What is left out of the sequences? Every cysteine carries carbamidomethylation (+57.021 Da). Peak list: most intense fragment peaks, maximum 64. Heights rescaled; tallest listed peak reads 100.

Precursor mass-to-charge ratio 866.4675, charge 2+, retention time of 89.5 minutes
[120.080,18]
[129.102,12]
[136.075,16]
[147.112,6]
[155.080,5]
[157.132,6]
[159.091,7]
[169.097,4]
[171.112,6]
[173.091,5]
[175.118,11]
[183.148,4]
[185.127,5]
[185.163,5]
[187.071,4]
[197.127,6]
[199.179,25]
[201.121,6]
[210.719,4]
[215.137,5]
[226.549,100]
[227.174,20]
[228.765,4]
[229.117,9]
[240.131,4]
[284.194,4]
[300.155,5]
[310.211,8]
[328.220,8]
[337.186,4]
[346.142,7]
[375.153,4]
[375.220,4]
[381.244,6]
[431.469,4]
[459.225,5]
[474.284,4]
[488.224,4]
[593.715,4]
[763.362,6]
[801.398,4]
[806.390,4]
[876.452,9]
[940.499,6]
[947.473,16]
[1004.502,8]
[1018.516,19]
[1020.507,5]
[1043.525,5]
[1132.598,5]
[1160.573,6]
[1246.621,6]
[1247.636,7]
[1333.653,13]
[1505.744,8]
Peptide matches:
* LLTASDLAALCEVDLK	near certain
Formula: C75H130N18O26S; Calculated mass: 1730.9124 Da; Precursor error: +4.6 ppm; Intensity explained: 36%; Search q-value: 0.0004; Residues the ladder does not order: D6-L7, C11-E12, D14-L15
Peak identities:
y1-H2O: 129.10
y1: 147.11
a2: 199.18
b2: 227.17
internal DLA: 300.16
b3-H2O: 310.21
b3: 328.22
y3: 375.22
b4-H2O: 381.24
y4: 474.28
y6: 763.36
y15-NH3²⁺: 801.40
y7: 876.45
y8: 947.47
y9: 1018.52
y11: 1246.62
y12: 1333.65
y14: 1505.74

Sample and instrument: The sample: material: tomb wall material. Digestion: trypsin. What were the spectra measured on? Orbitrap Exploris 480.